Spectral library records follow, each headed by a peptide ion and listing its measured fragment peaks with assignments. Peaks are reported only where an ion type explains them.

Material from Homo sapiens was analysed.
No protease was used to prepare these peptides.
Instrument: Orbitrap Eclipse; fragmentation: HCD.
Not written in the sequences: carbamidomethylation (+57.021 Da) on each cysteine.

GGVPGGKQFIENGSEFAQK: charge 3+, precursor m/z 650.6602
[120.079, 213] F immonium
[130.084, 72] y1-NH3
[147.111, 114] y1
[155.080, 58] internal-PG
[186.122, 111] a3
[200.103, 31] internal-AQ
[214.118, 156] b3
[257.160, 104] y2-H2O
[258.143, 147] y2-NH3
[275.171, 104] y2
[311.172, 49] b4
[340.197, 210] internal-PGGK
[346.209, 190] y3
[371.204, 62] internal-GGKQ
[468.258, 134] internal-PGGKQ
[493.277, 232] y4
[579.627, 999] y16+++
[605.294, 40] y5-NH3
[615.326, 240] internal-PGGKQF
[622.321, 108] y5
[681.361, 50] b8
[709.353, 145] y6
[766.374, 369] y7
[791.902, 60] y14++
[811.906, 38] y15-NH3++
[820.409, 162] y15++
[820.908, 187] y15++ isotope
[828.436, 112] b9
[859.925, 60] y16-H2O++
[860.428, 188] y16-NH3++
[863.389, 84] y8-NH3
[868.937, 906] y16++
[880.415, 433] y8
[941.508, 36] b10
[991.446, 75] y9-H2O
[992.444, 150] y9-NH3
[1009.460, 436] y9
[1122.550, 100] y10
[1269.609, 110] y11
[1397.680, 53] y12
How sure: very high

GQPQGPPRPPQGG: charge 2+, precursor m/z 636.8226
[127.085, 213] internal-GP-CO
[133.060, 59] y2
[155.080, 140] internal-GP
[167.117, 29] internal-PP-CO
[169.059, 103] b2-NH3
[186.086, 150] b2
[195.112, 55] internal-PP
[198.123, 99] internal-QP-CO
[226.118, 419] internal-QP
[283.140, 152] b3
[323.172, 26] internal-PPQ
[358.169, 34] y4
[403.216, 39] y8++
[455.225, 259] y5
[535.775, 146] y11-NH3++
[544.287, 834] y11++
[611.326, 44] y6
[708.385, 123] y7
[788.395, 37] y8-NH3
[805.430, 464] y8
[818.424, 52] b8
[845.416, 54] y9-NH3
[862.452, 999] y9
[973.487, 106] y10-NH3
[990.510, 153] y10
[1087.562, 374] y11
How sure: very high

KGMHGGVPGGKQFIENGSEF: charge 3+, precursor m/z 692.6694
[120.079, 807] F immonium
[166.085, 541] y1
[186.123, 52] b2
[233.163, 88] internal-FI-CO
[261.160, 59] internal-FI
[277.118, 453] y2-H2O
[388.147, 49] internal-ENGS
[454.222, 146] b4
[468.261, 45] internal-PGGKQ
[511.239, 67] b5
[567.795, 73] b12++
[568.276, 128] b6
[639.339, 259] a7
[641.336, 116] b13++
[649.334, 107] b7-H2O
[667.335, 999] b7
[697.867, 134] b14++
[762.398, 108] b15++
[764.390, 66] b8
[839.416, 74] b17-NH3++
[847.930, 94] b17++
[878.440, 131] b10
[882.437, 128] b18-H2O++
[891.431, 104] b18++
[946.966, 85] b19-H2O++
[947.459, 136] b19-NH3++
[955.967, 197] b19++
[1006.535, 98] b11
How sure: very high

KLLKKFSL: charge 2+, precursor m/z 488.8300
[120.079, 260] F immonium
[132.100, 189] y1
[201.120, 158] y2-H2O
[207.113, 93] internal-FS-CO
[214.188, 69] a2
[219.132, 363] y2
[224.175, 126] b2-H2O
[225.158, 146] b2-NH3
[235.107, 151] internal-FS
[242.185, 352] b2
[257.196, 226] internal-KK
[276.171, 101] internal-KF
[337.258, 123] b3-H2O
[338.247, 61] b3-NH3
[355.267, 128] b3
[366.198, 57] y3
[370.279, 84] internal-LKK
[371.262, 77] b6-NH3++
[379.770, 73] b6++
[404.266, 126] internal-KKF
[414.773, 112] b7-NH3++
[423.282, 193] b7++
[479.823, 205] parent-H2O++
[480.318, 812] parent-NH3++
[483.365, 208] b4
[494.297, 502] y4
[517.347, 205] internal-LKKF
[604.387, 168] y5-H2O
[611.458, 114] b5
[622.392, 546] y5
[717.466, 283] y6-H2O
[718.459, 89] y6-NH3
[735.474, 999] y6
[758.524, 150] b6
[845.551, 69] b7
[848.561, 597] y7
How sure: very high

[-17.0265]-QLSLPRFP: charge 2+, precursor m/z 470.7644
[197.127, 59] a2
[225.122, 36] b2
[254.159, 107] internal-PR
[258.649, 52] y4++
[263.138, 21] y2
[284.158, 13] a3
[294.143, 33] b3-H2O
[312.154, 73] b3
[401.228, 25] y3-H2O
[407.227, 22] b4-H2O
[419.238, 69] y3
[499.268, 19] y4-NH3
[516.291, 999] y4
[629.377, 28] y5
[678.390, 15] b6
[716.408, 46] y6
How sure: very high

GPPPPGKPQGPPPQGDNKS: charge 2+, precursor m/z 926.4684
[127.087, 981] a2
[155.082, 999] b2
[195.116, 120] internal-PP
[226.121, 172] internal-PQ
[252.136, 423] b3
[283.181, 120] internal-PGK
[349.191, 220] b4
[380.232, 313] internal-PPGK
[592.279, 108] internal-PPPQGD
[745.361, 187] y7
[752.372, 129] y15++
[800.917, 233] y16++
[842.413, 320] y8
[849.446, 282] y17++
[856.464, 113] b9
[917.464, 147] parent-H2O++
[922.427, 106] y9-NH3
[939.465, 347] y9
[996.503, 232] y10
[1221.609, 529] y12
[1406.719, 108] y14
[1503.768, 305] y15
[1504.757, 337] b16
[1600.821, 580] y16
[1697.877, 371] y17
How sure: very high